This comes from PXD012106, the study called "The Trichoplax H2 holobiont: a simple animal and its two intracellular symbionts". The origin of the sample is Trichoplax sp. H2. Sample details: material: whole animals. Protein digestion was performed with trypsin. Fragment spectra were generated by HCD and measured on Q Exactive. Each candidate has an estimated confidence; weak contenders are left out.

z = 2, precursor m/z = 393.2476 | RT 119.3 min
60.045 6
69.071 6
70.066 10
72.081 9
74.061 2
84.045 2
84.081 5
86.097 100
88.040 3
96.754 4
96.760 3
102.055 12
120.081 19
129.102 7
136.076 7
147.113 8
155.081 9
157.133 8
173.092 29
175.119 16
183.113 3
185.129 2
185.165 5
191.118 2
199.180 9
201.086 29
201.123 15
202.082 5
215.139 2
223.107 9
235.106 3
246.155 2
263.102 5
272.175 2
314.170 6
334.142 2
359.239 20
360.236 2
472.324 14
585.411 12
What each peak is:
175.119 y1
246.155 y2
359.239 y3
472.324 y4
585.411 y5
201.086 b2
314.170 b3
173.092 a2
157.133 int. LA-CO
185.129 int. LA
84.045 immonium E-H2O
86.097 immonium L/I
102.055 immonium E
Proposed sequence: AELILAR - near certain, 98%
Elemental formula: C35H64N10O10
Theoretical neutral mass: 784.4807 Da
Error: -0.1 ppm
Bonds covered: 5 of 6
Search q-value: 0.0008
Measured neutral mass: 784.481 Da